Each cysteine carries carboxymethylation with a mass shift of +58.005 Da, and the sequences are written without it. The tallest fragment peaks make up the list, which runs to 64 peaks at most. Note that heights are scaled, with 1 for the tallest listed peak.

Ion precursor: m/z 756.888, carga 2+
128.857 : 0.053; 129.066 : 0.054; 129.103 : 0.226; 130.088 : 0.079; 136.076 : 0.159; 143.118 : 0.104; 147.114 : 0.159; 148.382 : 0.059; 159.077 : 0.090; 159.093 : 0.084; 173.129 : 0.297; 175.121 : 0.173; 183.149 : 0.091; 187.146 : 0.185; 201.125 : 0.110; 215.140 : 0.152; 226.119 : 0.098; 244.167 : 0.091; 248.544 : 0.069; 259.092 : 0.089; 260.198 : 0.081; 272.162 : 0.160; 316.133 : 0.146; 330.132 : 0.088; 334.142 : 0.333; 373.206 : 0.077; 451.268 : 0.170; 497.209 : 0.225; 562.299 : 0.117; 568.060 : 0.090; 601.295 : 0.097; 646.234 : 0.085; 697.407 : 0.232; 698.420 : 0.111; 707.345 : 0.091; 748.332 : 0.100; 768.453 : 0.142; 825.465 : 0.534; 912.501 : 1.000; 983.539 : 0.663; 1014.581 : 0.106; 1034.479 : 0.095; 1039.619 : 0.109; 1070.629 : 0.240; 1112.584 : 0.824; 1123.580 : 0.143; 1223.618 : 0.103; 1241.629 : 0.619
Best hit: TGIEEASGAFVYLR
Probability correct: 99%
Elemental formula: C68H105N17O22
Monoisotopic mass: 1511.7620 Da
Share of listed intensity explained: 56%
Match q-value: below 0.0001
Residues the ladder does not order: T1-G2, F10-V11, Y12-L13
Fragment annotation: 129.066 (internal GA), 136.076 (imm(Y)), 159.077 (b2), 175.121 (y1), 244.167 (a3), 272.162 (b3), 330.132 (internal EEA), 451.268 (y3), 601.295 (b6), 697.407 (y5), 768.453 (y6), 825.465 (y7), 912.501 (y8), 983.539 (y9), 1112.584 (y10), 1223.618 (y11-H2O), 1241.629 (y11)

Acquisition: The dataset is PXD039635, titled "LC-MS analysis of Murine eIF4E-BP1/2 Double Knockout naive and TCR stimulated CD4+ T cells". The sample was sourced from Mus musculus. Sorted naive CD4+ T cells lysed in RIPA, run into a stacking gel band, reduced, alkylated, trypsin digested; nanoLC (C18, 3 h gradient) on Orbitrap Fusion, HCD. Sample conditions: material: CD4+ T cells. Cleaved with trypsin. MS instrument: Orbitrap Fusion.